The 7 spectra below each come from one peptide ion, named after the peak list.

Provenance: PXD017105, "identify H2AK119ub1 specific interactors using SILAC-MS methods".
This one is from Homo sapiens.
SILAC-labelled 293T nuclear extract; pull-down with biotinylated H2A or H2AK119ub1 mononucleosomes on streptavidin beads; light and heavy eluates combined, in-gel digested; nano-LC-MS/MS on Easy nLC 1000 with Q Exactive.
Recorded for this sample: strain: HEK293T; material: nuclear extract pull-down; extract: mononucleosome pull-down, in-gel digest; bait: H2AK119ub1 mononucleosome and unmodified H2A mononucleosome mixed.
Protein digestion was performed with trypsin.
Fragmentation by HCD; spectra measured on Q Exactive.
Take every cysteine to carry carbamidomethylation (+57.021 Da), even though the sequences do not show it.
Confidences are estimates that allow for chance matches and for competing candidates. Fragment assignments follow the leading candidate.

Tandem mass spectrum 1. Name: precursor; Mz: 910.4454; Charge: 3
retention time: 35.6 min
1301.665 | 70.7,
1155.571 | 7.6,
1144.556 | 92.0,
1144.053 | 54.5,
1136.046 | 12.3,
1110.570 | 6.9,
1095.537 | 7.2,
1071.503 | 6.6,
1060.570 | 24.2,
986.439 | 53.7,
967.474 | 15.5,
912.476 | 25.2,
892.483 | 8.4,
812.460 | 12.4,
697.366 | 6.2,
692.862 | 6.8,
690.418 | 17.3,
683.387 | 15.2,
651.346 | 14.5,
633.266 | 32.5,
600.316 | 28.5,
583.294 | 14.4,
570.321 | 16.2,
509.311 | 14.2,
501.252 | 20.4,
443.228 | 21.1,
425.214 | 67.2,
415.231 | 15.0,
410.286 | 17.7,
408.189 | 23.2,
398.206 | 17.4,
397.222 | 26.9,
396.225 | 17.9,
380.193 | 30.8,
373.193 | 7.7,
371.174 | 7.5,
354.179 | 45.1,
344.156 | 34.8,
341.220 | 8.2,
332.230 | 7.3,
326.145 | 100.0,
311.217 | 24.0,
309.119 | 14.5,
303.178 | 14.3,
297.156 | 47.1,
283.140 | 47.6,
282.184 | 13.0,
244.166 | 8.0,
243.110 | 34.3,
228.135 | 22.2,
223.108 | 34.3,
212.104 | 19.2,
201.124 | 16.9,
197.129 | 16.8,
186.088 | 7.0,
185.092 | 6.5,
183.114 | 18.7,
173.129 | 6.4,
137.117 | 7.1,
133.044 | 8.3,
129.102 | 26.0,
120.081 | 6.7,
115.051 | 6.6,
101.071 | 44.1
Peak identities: y3 at 332.230 | y6 at 690.418 | y8 at 892.483 | y10 at 1060.570 | y13 at 1301.665 | y13++ at 651.346 | y18++ at 967.474 | y21++ at 1095.537 | y22++ at 1144.053 | b2 at 115.051 | b3 at 243.110 | b4 at 344.156 | b5 at 443.228 | y1-H2O at 129.102 | b4-H2O at 326.145 | b5-H2O at 425.214 | a5 at 415.231 | int. APL at 282.184 | int. PGQ at 283.140 | int. QAP at 297.156 | int. PGQA at 354.179 | int. PLC at 371.174 | immonium Q at 101.071 | immonium F at 120.081 | immonium C(cam) at 133.044 | y22++ isotope at 1144.556
Leading candidate: GGQTVPGQAPLCFDPGSPASDKTEGKK 90%
Elemental formula: C116H185N33O41S; Theoretical neutral mass: 2728.3126 Da; Bonds covered: 11 of 26; Source protein: Zinc finger protein 512B (ZNF512B, Q96KM6)

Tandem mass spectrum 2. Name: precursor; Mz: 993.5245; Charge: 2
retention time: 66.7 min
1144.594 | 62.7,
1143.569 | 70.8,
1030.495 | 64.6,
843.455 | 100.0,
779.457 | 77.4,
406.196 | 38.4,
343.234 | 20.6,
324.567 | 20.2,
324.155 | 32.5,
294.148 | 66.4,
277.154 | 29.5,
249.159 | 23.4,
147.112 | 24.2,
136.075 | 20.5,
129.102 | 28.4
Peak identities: y1 at 147.112 | y2 at 294.148 | y7 at 843.455 | b2 at 277.154 | b3 at 406.196 | b8 at 1030.495 | b9 at 1143.569 | y1-H2O at 129.102 | y3-CH4SO at 343.234 | a2 at 249.159 | int. PPE at 324.155 | immonium Y at 136.075
Leading candidate: LYELLTHCIPPEIIM[Oxidation]K 90%
Elemental formula: C91H148N20O25S2; Theoretical neutral mass: 1985.0366 Da; Bonds covered: 6 of 15; Source protein: Replication factor C subunit 3 (RFC3, P40938)

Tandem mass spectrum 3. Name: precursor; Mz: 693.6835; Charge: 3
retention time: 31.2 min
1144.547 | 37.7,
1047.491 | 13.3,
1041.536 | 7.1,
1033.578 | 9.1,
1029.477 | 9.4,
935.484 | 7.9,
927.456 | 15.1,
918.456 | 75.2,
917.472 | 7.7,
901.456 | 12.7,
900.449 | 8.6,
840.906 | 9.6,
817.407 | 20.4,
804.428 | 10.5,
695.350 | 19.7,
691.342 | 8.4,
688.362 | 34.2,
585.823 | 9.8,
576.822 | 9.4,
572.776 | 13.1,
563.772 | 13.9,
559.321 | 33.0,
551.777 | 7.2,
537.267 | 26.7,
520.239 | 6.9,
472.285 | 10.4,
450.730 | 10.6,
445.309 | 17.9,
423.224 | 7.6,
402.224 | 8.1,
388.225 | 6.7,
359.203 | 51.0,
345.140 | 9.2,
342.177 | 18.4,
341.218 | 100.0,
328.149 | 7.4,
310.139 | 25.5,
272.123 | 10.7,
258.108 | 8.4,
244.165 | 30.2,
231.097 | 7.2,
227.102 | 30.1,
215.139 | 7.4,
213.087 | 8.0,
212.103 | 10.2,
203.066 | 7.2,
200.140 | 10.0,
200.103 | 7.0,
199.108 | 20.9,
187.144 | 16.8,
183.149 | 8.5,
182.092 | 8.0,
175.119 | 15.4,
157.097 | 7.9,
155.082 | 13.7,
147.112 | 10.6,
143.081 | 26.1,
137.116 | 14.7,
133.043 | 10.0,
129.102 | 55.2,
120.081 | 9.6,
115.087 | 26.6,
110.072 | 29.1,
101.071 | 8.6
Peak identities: y1 at 175.119 | y3 at 359.203 | y4 at 472.285 | y5 at 559.321 | y6 at 688.362 | y7 at 817.407 | y8 at 918.456 | y9 at 1047.491 | y10 at 1144.547 | y10++ at 572.776 | y15++ at 840.906 | b2 at 200.103 | b9 at 935.484 | y3-NH3 at 342.177 | y8-H2O at 900.449 | y8-H2O++ at 450.730 | y9-H2O at 1029.477 | y10-H2O++ at 563.772 | b2-H2O at 182.092 | b7-NH3 at 691.342 | b8-NH3 at 804.428 | b8-H2O++ at 402.224 | b9-H2O at 917.472 | a1 at 101.071 | int. PPD at 310.139 | int. PET at 328.149 | int. PPDL at 423.224 | int. PPDLN at 537.267
Leading candidate: QAAKPPDLNPETEESIPSR 99%
Elemental formula: C88H143N25O33; Theoretical neutral mass: 2078.0280 Da; Bonds covered: 11 of 18; Source protein: Histone-lysine N-methyltransferase 2A (KMT2A, Q03164)

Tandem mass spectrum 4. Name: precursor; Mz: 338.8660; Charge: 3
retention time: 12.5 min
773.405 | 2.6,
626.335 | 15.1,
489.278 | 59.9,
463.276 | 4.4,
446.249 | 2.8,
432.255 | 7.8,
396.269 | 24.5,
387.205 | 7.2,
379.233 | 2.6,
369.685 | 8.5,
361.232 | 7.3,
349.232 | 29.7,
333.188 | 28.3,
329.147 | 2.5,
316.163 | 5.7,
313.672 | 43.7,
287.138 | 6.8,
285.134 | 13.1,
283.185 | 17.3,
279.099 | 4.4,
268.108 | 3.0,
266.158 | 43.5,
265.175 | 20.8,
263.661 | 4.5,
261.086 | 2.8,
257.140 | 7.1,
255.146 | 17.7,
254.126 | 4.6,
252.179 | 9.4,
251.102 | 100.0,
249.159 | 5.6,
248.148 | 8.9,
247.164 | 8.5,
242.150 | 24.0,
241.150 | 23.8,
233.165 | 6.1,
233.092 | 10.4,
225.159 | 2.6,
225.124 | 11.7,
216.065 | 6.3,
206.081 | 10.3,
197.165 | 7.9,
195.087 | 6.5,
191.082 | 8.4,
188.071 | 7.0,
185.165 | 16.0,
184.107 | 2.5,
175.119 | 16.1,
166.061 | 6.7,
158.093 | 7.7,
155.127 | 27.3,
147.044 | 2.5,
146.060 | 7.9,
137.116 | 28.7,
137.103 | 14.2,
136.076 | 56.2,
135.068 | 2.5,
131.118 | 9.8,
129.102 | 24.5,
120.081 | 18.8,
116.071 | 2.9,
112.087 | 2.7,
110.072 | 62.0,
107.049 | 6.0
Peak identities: y1 at 175.119 | y3 at 333.188 | y4 at 432.255 | y5 at 489.278 | y6 at 626.335 | y6++ at 313.672 | y7 at 773.405 | y7++ at 387.205 | b4++ at 263.661 | y1-NH3 at 158.093 | y3-NH3 at 316.163 | b2-NH3 at 225.159 | b4-NH3++ at 255.146 | immonium H at 110.072 | immonium R-NH3 at 112.087 | immonium F at 120.081
Leading candidate: KIFHGVGTR 99%
Elemental formula: C46H75N15O11; Theoretical neutral mass: 1013.5770 Da; Bonds covered: 6 of 8; Source protein: Mediator of DNA damage checkpoint protein 1 (MDC1, Q14676)

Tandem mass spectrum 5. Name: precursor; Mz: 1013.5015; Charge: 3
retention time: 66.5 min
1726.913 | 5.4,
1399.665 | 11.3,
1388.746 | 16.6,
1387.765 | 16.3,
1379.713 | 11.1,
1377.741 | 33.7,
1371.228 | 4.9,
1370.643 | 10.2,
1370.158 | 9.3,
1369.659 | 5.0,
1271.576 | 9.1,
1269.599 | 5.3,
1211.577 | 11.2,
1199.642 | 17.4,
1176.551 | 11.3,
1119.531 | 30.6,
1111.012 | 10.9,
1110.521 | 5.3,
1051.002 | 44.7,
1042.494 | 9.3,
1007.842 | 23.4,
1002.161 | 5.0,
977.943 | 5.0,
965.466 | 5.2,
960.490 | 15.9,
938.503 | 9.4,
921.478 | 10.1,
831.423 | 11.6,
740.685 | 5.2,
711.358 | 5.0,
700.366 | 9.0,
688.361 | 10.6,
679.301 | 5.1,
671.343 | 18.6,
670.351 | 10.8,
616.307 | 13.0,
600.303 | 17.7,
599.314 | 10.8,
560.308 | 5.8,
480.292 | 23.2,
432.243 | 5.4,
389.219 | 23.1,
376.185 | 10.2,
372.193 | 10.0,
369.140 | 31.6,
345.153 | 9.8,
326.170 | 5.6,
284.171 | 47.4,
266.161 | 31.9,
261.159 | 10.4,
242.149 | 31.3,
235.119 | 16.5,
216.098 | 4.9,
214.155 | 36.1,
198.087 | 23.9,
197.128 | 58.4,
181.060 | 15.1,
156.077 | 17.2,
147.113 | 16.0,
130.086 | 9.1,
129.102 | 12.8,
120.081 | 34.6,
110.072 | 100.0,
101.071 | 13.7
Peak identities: y1 at 147.113 | y2 at 284.171 | y4 at 480.292 | y18++ at 1051.002 | y19++ at 1119.531 | b2 at 242.149 | b3 at 389.219 | b6 at 688.361 | b8 at 938.503 | y1-H2O at 129.102 | y1-NH3 at 130.086 | y2-H2O at 266.161 | y18-NH3++ at 1042.494 | y19-H2O++ at 1110.521 | y19-NH3++ at 1111.012 | b3-NH3 at 372.193 | b5-H2O at 599.314 | b5-NH3 at 600.303 | b6-H2O at 670.351 | b6-NH3 at 671.343 | b8-NH3 at 921.478 | b24-NH3++ at 1369.659 | a1 at 101.071 | a2 at 214.155 | int. PV at 197.128 | int. NT-H2O at 198.087 | int. NT at 216.098 | int. HP at 235.119 | int. LF at 261.159 | int. EPV at 326.170 | int. FLD at 376.185 | immonium H at 110.072 | immonium F at 120.081 | b24-NH3++ isotope at 1370.158
Leading candidate: QLFLDAIHPTEAIFSEDRNTMEPVHK 90%
Elemental formula: C135H208N36O42S; Theoretical neutral mass: 3037.4968 Da; Bonds covered: 8 of 25; Source protein: HMG box transcription factor BBX (BBX, Q8WY36)

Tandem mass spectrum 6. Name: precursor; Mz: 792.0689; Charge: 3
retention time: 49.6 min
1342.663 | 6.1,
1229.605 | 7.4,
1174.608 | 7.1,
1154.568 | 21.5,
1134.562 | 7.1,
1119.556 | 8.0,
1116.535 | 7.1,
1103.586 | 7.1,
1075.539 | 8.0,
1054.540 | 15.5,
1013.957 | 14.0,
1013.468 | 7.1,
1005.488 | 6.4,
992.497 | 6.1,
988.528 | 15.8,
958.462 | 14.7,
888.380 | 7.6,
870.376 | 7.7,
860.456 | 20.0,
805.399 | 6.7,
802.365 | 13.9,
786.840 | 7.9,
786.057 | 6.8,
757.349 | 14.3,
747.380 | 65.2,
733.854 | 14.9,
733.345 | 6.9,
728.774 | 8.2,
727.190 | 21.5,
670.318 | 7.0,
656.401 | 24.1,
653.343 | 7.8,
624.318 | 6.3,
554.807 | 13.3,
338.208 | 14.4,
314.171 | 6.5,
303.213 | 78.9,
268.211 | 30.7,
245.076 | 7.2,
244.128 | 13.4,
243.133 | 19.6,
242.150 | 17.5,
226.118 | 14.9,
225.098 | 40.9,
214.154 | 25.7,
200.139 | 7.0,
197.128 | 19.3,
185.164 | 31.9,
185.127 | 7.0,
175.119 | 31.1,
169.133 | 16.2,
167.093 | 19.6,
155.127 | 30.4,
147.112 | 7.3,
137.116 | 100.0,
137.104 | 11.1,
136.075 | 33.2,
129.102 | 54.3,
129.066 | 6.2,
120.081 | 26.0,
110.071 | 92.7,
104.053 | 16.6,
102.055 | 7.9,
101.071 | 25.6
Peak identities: y1 at 175.119 | y2 at 303.213 | y6 at 747.380 | y7 at 860.456 | y9 at 1103.586 | y10 at 1174.608 | y20++ at 1075.539 | b2 at 225.098 | b7 at 670.318 | b8 at 757.349 | b9 at 888.380 | b9-H2O at 870.376 | b16-H2O++ at 805.399 | parent-H2O+++ at 786.057 | immonium Q at 101.071 | immonium M at 104.053 | immonium H at 110.071
Leading candidate: HSTSSIGSMLAQADKLPMTDKR 90%
Elemental formula: C98H168N30O34S2; Theoretical neutral mass: 2373.1781 Da; Bonds covered: 10 of 21; Source protein: Histone-lysine N-methyltransferase 2A (KMT2A, Q03164)

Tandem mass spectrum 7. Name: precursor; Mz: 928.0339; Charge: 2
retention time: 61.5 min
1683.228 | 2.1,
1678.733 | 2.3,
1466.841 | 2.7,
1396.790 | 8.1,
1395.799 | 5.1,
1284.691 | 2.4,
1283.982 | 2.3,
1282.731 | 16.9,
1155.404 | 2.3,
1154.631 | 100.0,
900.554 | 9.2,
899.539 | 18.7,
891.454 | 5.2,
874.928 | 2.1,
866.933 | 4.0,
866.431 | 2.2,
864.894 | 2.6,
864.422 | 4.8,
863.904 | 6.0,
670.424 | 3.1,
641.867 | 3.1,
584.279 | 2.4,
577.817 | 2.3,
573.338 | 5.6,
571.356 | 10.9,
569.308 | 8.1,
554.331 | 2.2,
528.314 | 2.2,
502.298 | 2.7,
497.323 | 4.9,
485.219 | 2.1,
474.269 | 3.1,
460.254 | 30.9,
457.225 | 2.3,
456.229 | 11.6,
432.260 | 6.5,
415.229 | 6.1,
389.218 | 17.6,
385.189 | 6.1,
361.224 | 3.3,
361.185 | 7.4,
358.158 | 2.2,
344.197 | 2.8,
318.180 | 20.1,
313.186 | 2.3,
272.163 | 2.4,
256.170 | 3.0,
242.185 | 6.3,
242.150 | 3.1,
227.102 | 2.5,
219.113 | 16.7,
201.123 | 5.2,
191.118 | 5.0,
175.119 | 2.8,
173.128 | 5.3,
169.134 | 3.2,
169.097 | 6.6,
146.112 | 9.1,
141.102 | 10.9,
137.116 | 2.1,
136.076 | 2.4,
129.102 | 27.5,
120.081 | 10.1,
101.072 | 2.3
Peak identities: y1 at 175.119 | y3 at 361.224 | y5 at 571.356 | y6 at 670.424 | y10 at 1154.631 | y10++ at 577.817 | y11 at 1282.731 | y11++ at 641.867 | y12 at 1395.799 | y13 at 1466.841 | b2 at 219.113 | b3 at 318.180 | b4 at 389.218 | b5 at 460.254 | b6 at 573.338 | b12 at 1284.691 | y3-NH3 at 344.197 | y5-NH3 at 554.331 | y10-NH3++ at 569.308 | a2 at 191.118 | a5 at 432.260 | int. VAA at 242.150 | int. LK at 242.185 | int. PCQV at 485.219 | immonium Q at 101.072 | immonium F at 120.081
Leading candidate: AFVAALKPCQVVPIVSR 99%
Elemental formula: C85H143N23O21S; Theoretical neutral mass: 1854.0550 Da; Bonds covered: 10 of 16; Source protein: 5' exonuclease Apollo (DCLRE1B, Q9H816)